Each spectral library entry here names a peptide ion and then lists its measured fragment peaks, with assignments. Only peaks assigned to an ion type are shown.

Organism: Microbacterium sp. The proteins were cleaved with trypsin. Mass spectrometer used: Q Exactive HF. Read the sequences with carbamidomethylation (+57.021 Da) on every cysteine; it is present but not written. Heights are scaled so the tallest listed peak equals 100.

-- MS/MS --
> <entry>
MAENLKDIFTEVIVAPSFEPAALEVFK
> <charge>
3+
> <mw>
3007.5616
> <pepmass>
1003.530
207.112	2 = int SF-CO,
213.160	9 = int VI,
229.119	4 = int DI,
235.107	3 = int SF,
240.133	4 = int PAA,
249.124	4 = int FT,
277.118	3 = int FE,
284.196	2 = int IVA,
294.180	6 = y2,
330.167	5 = int TEV,
332.126	3 = b3,
342.203	2 = int EVI,
353.218	3 = int PAAL,
360.157	3 = int FTE-H2O,
378.166	2 = int FTE,
393.248	4 = y3,
446.171	3 = b4,
461.204	14 = int PSFE,
477.235	3 = int DIFT,
482.260	9 = int PAALE,
504.280	2 = y4-H2O,
522.292	5 = y4,
531.261	3 = a5,
542.231	2 = b5-NH3,
559.254	12 = b5,
573.292	1 = b10-H2O++,
573.788	1 = b10-NH3++,
581.332	8 = int PAALEV,
635.379	6 = y5,
637.812	6 = b11-H2O++,
646.814	8 = b11++,
667.854	3 = y12++,
668.359	3 = y12++ isotope,
687.345	5 = b6,
696.346	4 = b12++,
706.417	5 = y6,
802.373	5 = b7,
874.504	43 = y8,
915.462	12 = b8,
985.535	2 = y9-H2O,
986.515	3 = y9-NH3,
1062.530	11 = b9,
1145.563	4 = b10-H2O,
1150.615	10 = y10,
1163.574	4 = b10,
1237.645	9 = y11,
1274.627	4 = b11-H2O,
1275.605	3 = b11-NH3,
1292.623	26 = b11,
1316.691	3 = y12-H2O,
1317.689	3 = y12-NH3,
1334.701	100 = y12,
1373.684	3 = b12-H2O,
1374.685	3 = b12-H2O isotope,
1391.691	22 = b12,
1405.739	19 = y13,
1504.795	14 = p++,
1617.878	2 = y15,
1674.884	2 = b15
How sure: 99%

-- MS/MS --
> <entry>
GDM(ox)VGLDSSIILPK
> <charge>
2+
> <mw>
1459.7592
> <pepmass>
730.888
129.102	22 = y1-H2O,
147.113	23 = y1,
226.154	10 = y2-H2O,
244.166	88 = y2,
256.093	11 = b3-CH4SO,
263.069	7 = int DM(ox),
302.080	9 = b3-H2O,
320.091	100 = b3,
357.249	31 = y3,
403.185	7 = int LDSS,
470.335	11 = y4,
872.507	14 = y8,
985.586	9 = y9,
1042.618	55 = y10
How sure: 99%

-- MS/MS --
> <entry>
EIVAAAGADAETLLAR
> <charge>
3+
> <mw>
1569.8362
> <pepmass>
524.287
115.087	16 = int AA-CO,
129.066	19 = int AG,
143.081	42 = int AA,
143.117	20 = int VA-CO,
159.076	18 = int AD-CO,
171.113	18 = int VA,
175.119	78 = y1,
187.072	14 = int AD,
201.086	17 = int AE,
215.140	94 = a2,
243.135	51 = b2,
244.095	19 = int GAD,
246.156	54 = y2,
315.128	19 = int AGAD,
324.191	24 = b3-H2O,
359.239	60 = y3,
395.227	21 = b4-H2O,
472.323	26 = y4,
573.374	100 = y5,
702.414	63 = y6,
773.451	18 = y7
How sure: 99%

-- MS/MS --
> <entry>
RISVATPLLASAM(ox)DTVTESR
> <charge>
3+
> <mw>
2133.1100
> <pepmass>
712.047
158.093	10 = y1-NH3,
175.119	41 = y1,
211.145	13 = int PL,
262.152	48 = y2,
492.244	28 = y4,
591.311	14 = y5,
610.364	16 = b6-H2O,
628.381	46 = b6,
692.361	15 = y6,
807.382	40 = y7,
838.513	100 = b8,
890.422	26 = y8-CH4SO,
954.420	14 = y8,
1022.636	10 = b10,
1048.495	40 = y10-CH4SO,
1112.495	13 = y10,
1113.506	14 = y10 isotope,
1119.534	15 = y11-CH4SO,
1183.527	13 = y11
How sure: 99%